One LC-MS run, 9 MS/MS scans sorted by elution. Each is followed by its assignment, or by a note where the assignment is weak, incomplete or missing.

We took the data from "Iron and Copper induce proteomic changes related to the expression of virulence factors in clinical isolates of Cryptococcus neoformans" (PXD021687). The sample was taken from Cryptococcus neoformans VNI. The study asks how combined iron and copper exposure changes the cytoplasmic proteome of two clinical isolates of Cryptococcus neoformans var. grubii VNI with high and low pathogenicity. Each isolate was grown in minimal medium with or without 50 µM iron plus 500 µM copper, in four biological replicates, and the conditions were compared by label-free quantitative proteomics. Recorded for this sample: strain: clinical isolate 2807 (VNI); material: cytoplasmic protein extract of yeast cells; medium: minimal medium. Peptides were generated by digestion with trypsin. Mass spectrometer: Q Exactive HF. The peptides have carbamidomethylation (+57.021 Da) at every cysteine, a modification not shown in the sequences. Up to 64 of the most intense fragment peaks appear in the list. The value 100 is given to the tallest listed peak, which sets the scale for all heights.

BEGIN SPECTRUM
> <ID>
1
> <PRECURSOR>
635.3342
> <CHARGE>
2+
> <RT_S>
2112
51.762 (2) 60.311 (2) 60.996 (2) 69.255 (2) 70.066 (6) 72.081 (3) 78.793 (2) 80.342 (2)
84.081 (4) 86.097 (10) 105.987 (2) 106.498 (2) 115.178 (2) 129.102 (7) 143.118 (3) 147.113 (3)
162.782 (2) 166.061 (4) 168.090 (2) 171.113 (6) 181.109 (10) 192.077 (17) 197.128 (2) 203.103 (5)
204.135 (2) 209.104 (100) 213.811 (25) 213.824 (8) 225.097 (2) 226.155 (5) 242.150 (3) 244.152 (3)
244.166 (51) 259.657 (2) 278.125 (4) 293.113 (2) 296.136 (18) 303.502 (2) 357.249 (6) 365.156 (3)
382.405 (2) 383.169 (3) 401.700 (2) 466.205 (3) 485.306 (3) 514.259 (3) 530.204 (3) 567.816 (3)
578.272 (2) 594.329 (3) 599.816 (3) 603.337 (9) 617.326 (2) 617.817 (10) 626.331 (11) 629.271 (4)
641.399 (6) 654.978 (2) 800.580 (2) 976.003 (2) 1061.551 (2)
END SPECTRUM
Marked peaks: 70.066 -> imm. P | 72.081 -> imm. V | 84.081 -> imm. K-NH3 | 86.097 -> imm. L/I | 129.102 -> y1-H2O | 147.113 -> y1 | 181.109 -> a2 | 209.104 -> b2 | 225.097 -> int. HS | 226.155 -> y2-H2O | 242.150 -> int. QL | 244.166 -> y2 | 278.125 -> b3-H2O | 296.136 -> b3 | 357.249 -> y3 | 365.156 -> b4-H2O | 383.169 -> b4 | 466.205 -> b5-CH4SO | 485.306 -> y4 | 530.204 -> b5 | 567.816 -> y11-CH4SO++ | 599.816 -> y11++ | 603.337 -> prec-CH4SO++ | 626.331 -> prec-H2O++ | 629.271 -> b6 | 641.399 -> y6
Candidates: {"AHSSM(+15.99)VGVQLPK": "near certain, 99%"}
Cleavages seen: 10 of 11
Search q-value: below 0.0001
Protein: Phosphoglycerate kinase (CNAG_03358, J9VQN8)
Residues: 171-182
Species: Cryptococcus neoformans

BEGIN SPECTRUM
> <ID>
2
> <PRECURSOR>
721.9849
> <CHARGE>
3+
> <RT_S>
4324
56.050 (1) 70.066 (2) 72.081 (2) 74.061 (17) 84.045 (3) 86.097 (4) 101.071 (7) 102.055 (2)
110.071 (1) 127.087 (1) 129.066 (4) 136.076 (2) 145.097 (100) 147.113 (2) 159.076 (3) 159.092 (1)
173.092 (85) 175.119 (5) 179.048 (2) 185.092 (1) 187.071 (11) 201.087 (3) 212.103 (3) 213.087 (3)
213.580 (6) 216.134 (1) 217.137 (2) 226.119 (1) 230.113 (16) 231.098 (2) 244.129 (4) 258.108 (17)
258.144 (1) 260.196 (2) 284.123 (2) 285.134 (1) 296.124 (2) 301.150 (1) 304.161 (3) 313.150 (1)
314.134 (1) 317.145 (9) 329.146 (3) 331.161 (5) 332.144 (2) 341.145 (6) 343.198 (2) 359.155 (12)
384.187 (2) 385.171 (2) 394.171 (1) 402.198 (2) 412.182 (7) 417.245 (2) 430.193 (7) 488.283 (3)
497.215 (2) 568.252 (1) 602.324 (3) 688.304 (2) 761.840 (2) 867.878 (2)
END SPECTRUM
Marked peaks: 70.066 -> imm. P | 74.061 -> a1 | 84.045 -> imm. E-H2O | 86.097 -> imm. L/I | 101.071 -> int. AG-CO | 102.055 -> imm. E | 110.071 -> imm. H | 129.066 -> int. AG | 145.097 -> a2 | 159.076 -> int. GE-CO | 159.092 -> imm. W | 173.092 -> b2 | 175.119 -> y1 | 185.092 -> int. PD-CO | 187.071 -> int. GE | 201.087 -> int. EA | 212.103 -> b3-H2O | 213.087 -> int. PD | 230.113 -> b3 | 258.108 -> int. AGE | 284.123 -> int. APD | 285.134 -> int. FH | 304.161 -> y2 | 329.146 -> int. AGEA | 331.161 -> a4 | 341.145 -> b4-H2O | 359.155 -> b4 | 402.198 -> a5 | 412.182 -> b5-H2O | 417.245 -> y3 | 430.193 -> b5 | 488.283 -> y4 | 497.215 -> int. PDFH | 602.324 -> y5 | 688.304 -> y11++ | 761.840 -> y12++ | 867.878 -> y14++
Candidates: {"TAGEAPDFHSTDM(+15.99)WNAIER": "near certain, 99%"}
Cleavages seen: 11 of 18
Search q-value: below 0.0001
Protein: Catalase (CNAG_05256, J9VJW0)
Residues: 237-255
Species: Cryptococcus neoformans

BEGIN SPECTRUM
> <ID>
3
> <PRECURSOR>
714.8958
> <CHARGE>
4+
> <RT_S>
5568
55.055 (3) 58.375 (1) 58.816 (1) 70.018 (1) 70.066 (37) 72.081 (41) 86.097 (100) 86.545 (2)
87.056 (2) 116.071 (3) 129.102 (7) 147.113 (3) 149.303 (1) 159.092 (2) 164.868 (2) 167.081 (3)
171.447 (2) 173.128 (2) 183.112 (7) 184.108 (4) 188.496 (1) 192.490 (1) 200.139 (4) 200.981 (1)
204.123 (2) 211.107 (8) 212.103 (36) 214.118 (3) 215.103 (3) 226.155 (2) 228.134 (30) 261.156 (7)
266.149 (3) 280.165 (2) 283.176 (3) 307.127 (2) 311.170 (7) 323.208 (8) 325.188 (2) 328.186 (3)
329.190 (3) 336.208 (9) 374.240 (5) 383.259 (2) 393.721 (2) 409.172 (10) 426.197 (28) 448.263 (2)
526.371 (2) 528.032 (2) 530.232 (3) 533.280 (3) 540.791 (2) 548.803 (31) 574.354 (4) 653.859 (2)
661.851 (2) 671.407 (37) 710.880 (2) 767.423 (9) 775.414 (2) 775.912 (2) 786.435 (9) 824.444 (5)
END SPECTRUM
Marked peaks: 70.066 -> imm. P | 72.081 -> imm. V | 86.097 -> imm. L/I | 87.056 -> imm. N | 129.102 -> y1-H2O | 147.113 -> y1 | 184.108 -> int. NP-CO | 200.139 -> a2 | 211.107 -> b2-NH3 | 212.103 -> int. NP | 214.118 -> int. NV | 215.103 -> int. VD | 226.155 -> int. PK | 228.134 -> b2 | 261.156 -> y2 | 311.170 -> int. PNV | 323.208 -> int. PPK | 325.188 -> b3 | 336.208 -> y6++ | 374.240 -> y3 | 393.721 -> y7++ | 426.197 -> int. PNVD | 548.803 -> y10++ | 574.354 -> y5 | 671.407 -> y6 | 710.880 -> y13-NH3++ | 786.435 -> y7 | 824.444 -> b14++
Candidates: {"INPPKPEQVRPYEVLPNVDPSILNK": "very likely, 90%"}
Cleavages seen: 10 of 24
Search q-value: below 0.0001
Protein: UTP--glucose-1-phosphate uridylyltransferase (CNAG_02748, J9VMZ2)
Residues: 85-109
Species: Cryptococcus neoformans

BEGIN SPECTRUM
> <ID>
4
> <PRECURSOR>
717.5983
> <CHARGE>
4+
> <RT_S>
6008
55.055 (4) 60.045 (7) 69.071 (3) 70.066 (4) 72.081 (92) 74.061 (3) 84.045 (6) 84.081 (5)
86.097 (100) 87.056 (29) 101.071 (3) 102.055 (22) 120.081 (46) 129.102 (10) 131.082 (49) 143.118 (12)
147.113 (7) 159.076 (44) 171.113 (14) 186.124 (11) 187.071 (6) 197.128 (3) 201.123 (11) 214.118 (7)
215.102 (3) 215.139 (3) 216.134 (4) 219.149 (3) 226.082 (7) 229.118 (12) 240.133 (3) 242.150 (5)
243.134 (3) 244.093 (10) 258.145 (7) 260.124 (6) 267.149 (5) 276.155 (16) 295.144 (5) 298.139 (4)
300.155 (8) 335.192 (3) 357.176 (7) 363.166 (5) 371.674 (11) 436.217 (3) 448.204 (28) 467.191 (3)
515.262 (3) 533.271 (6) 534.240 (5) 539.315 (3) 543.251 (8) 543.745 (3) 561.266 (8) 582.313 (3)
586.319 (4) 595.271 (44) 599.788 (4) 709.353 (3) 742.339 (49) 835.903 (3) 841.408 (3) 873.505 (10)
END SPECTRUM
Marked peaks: 60.045 -> a1 | 72.081 -> imm. V | 74.061 -> y1++ | 84.045 -> imm. E-H2O | 84.081 -> imm. K-NH3 | 86.097 -> imm. L/I | 87.056 -> imm. N | 101.071 -> imm. Q | 102.055 -> imm. E | 120.081 -> imm. F | 129.102 -> y1-H2O | 131.082 -> a2 | 143.118 -> int. LG-CO | 147.113 -> y1 | 159.076 -> b2 | 171.113 -> int. LG | 186.124 -> int. NV-CO | 187.071 -> int. GE | 201.123 -> int. SL | 214.118 -> int. NV | 215.139 -> int. EI-CO | 216.134 -> int. SK | 226.082 -> int. EN-H2O | 243.134 -> int. EI | 244.093 -> int. EN | 258.145 -> y2-H2O | 260.124 -> b3 | 267.149 -> int. FF-CO | 276.155 -> y2 | 295.144 -> int. FF | 298.139 -> y5++ | 300.155 -> int. LGE | 357.176 -> int. IEN | 371.674 -> y6++ | 448.204 -> y4 | 467.191 -> int. FFGD | 534.240 -> b12-H2O++ | 543.251 -> b12++ | 595.271 -> y5 | 599.788 -> b13++ | 709.353 -> b21+++ | 742.339 -> y6 | 835.903 -> b17++ | 841.408 -> y7
Candidates: {"SATSGHTGSLGEISKQEIENVFFGDEK": "very likely, 90%"}
Cleavages seen: 11 of 26
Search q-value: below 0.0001
Protein: Ribosome maturation protein SDO1/SBDS N-terminal domain-containing protein (CNAG_06075, J9W025)
Residues: 53-79
Species: Cryptococcus neoformans

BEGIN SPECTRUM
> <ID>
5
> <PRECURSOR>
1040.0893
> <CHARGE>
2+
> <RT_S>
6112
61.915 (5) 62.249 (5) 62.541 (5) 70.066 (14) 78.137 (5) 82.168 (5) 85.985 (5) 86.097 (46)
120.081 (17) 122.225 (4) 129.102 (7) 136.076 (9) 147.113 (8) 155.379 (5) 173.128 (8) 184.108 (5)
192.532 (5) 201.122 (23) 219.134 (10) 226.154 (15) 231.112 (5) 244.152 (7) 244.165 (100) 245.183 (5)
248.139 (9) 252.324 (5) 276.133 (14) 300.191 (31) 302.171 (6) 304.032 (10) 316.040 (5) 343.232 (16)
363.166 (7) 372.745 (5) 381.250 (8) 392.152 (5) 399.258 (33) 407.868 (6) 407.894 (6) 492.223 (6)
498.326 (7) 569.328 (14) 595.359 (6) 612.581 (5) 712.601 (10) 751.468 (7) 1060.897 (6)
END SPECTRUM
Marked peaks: 70.066 -> imm. P | 86.097 -> imm. L/I | 129.102 -> y1-H2O | 147.113 -> y1 | 173.128 -> a2 | 201.122 -> b2 | 226.154 -> y2-H2O | 244.165 -> y2 | 300.191 -> b3 | 343.232 -> y3 | 381.250 -> b4-H2O | 399.258 -> b4 | 498.326 -> b5 | 569.328 -> y5 | 751.468 -> b8-H2O
Candidates: {"TVVVVGTILDDERLPEVPK": "very likely, 90%"}
Cleavages seen: 8 of 18
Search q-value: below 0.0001
Protein: Large subunit ribosomal protein L18-A (CNAG_01224, J9VT96)
Residues: 80-98
Species: Cryptococcus neoformans

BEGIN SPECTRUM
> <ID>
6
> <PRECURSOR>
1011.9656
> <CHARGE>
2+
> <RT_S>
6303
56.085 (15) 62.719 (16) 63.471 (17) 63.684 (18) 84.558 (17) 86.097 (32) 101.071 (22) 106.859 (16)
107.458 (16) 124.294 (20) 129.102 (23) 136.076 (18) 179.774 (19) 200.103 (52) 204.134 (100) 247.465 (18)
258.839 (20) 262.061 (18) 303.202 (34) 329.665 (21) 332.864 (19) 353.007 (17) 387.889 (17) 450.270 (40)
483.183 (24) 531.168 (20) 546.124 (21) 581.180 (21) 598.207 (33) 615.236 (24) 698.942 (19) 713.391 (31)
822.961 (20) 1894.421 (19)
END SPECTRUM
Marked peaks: 101.071 -> a1 | 129.102 -> y1-H2O | 200.103 -> b2 | 204.134 -> y2 | 303.202 -> y3 | 450.270 -> y4 | 483.183 -> b5-NH3 | 598.207 -> b6-NH3 | 615.236 -> b6
Candidates: {"QANEGDVSGPAPGMFDFVGK": "very likely, 90%"}
Cleavages seen: 5 of 19
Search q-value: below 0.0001
Protein: Long-chain fatty acid transporter (CNAG_06140, J9VY76)
Residues: 40-59
Species: Cryptococcus neoformans

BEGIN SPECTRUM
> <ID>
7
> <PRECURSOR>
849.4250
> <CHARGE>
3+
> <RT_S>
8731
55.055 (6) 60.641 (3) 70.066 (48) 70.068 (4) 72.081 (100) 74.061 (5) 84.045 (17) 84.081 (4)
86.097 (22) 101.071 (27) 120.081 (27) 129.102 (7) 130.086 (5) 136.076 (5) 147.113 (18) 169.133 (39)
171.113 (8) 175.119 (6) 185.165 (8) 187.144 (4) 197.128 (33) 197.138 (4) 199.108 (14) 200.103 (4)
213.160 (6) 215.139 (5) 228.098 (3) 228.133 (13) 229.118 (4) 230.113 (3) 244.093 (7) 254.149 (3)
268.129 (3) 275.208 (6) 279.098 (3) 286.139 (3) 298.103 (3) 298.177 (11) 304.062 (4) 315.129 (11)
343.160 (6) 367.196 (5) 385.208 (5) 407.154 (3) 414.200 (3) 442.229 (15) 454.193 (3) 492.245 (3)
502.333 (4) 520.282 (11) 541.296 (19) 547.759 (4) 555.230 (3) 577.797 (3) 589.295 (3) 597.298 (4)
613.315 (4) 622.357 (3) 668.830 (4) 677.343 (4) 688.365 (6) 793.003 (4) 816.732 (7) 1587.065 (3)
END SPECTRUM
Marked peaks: 70.066 -> imm. P | 72.081 -> imm. V | 74.061 -> y1++ | 84.045 -> imm. E-H2O | 84.081 -> imm. K-NH3 | 86.097 -> imm. L/I | 101.071 -> imm. Q | 120.081 -> imm. F | 129.102 -> y1-H2O | 130.086 -> y1-NH3 | 136.076 -> imm. Y | 147.113 -> y1 | 169.133 -> a2 | 171.113 -> int. PT-CO | 197.128 -> b2 | 199.108 -> int. PT | 200.103 -> int. QA | 228.133 -> int. QV | 244.093 -> int. DQ | 268.129 -> int. PTS-H2O | 275.208 -> y2 | 279.098 -> int. YD | 286.139 -> int. PTS | 298.177 -> b3 | 315.129 -> int. QAD | 343.160 -> int. DQV | 367.196 -> b4-H2O | 385.208 -> b4 | 407.154 -> int. YDQ | 414.200 -> int. VQAD | 442.229 -> b5 | 502.333 -> y4 | 520.282 -> y9++ | 541.296 -> b6 | 577.797 -> y10++ | 589.295 -> int. PTSGVF | 613.315 -> y11++ | 668.830 -> y12-NH3++ | 677.343 -> y12++ | 688.365 -> b7
Candidates: {"VPTSGVFYDQVQADFGGFENLKK": "near certain, 99%"}
Cleavages seen: 13 of 22
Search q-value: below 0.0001
Protein: Superoxide dismutase [Mn], mitochondrial (SOD2, J9VWW9)
Residues: 118-140
Species: Cryptococcus neoformans

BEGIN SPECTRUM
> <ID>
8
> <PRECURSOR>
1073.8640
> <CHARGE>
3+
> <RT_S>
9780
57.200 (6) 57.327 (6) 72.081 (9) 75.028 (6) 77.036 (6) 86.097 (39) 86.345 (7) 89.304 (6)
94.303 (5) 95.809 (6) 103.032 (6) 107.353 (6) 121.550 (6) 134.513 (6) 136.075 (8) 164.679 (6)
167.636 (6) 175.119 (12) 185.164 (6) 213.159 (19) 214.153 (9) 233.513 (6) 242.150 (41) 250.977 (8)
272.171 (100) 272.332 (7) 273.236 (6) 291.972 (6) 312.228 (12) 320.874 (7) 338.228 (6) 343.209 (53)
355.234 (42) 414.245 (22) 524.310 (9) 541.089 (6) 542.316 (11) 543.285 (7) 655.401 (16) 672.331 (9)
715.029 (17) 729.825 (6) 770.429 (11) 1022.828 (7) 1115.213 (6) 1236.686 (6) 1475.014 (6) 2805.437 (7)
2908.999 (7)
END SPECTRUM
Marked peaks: 72.081 -> imm. V | 86.097 -> imm. L/I | 136.075 -> imm. Y | 175.119 -> y1 | 185.164 -> a2 | 213.159 -> b2 | 214.153 -> int. LQ-CO | 242.150 -> int. LQ | 272.171 -> y2 | 312.228 -> b3 | 343.209 -> y3 | 414.245 -> y4 | 524.310 -> b5-H2O | 542.316 -> b5 | 543.285 -> y5 | 655.401 -> b6 | 672.331 -> y6 | 770.429 -> b7
Candidates: {"VIVTEIDPINALQAAMAGYEVTTM(+15.99)EEAAPR": "toss-up, 50%", "VIVTEIDPINALQAAM(+15.99)AGYEVTTMEEAAPR": "long shot, 35%"}
Protein: Adenosylhomocysteinase (CNAG_00886, J9VRJ9)
Residues: 238-267
Species: Cryptococcus neoformans

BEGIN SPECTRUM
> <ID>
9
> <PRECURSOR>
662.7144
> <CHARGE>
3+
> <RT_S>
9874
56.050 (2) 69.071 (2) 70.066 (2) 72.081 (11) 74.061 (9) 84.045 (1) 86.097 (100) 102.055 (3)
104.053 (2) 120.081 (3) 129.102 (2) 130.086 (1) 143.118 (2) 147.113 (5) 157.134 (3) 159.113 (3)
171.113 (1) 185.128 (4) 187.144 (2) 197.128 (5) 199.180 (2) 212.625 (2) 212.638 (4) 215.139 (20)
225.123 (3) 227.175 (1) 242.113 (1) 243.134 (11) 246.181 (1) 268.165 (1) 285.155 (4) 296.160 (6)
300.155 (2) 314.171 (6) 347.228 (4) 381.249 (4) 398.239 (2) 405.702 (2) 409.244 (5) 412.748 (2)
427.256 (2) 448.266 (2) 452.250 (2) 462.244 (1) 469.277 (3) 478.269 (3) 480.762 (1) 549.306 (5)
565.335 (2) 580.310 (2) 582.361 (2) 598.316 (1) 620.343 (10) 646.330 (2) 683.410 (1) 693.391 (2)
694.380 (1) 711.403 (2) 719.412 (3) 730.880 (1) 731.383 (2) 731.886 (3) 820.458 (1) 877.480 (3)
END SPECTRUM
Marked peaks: 72.081 -> imm. V | 74.061 -> y1++ | 84.045 -> imm. E-H2O | 86.097 -> imm. L/I | 102.055 -> a1 | 104.053 -> imm. M | 129.102 -> y1-H2O | 130.086 -> y1-NH3 | 143.118 -> int. LG-CO | 147.113 -> y1 | 157.134 -> int. IA-CO | 171.113 -> int. LG | 185.128 -> int. IA | 199.180 -> int. LL-CO | 215.139 -> a2 | 225.123 -> b2-H2O | 227.175 -> int. LL | 243.134 -> b2 | 246.181 -> y2 | 285.155 -> int. LGN | 296.160 -> b3-H2O | 314.171 -> b3 | 347.228 -> y3 | 398.239 -> int. LGNL | 409.244 -> b4-H2O | 427.256 -> b4 | 478.269 -> y4 | 480.762 -> y10-H2O++ | 549.306 -> y5 | 580.310 -> b6-H2O | 598.316 -> b6 | 620.343 -> y6 | 683.410 -> a7 | 693.391 -> b7-H2O | 694.380 -> b7-NH3 | 711.403 -> b7 | 719.412 -> y7 | 820.458 -> y8 | 877.480 -> y9
Candidates: {"EIALGNLLALTGTVAAMTVK": "near certain, 99%"}
Cleavages seen: 14 of 19
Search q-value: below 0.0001
Protein: Benzodiazapine receptor (CNAG_06453, J9VW34)
Residues: 119-138
Species: Cryptococcus neoformans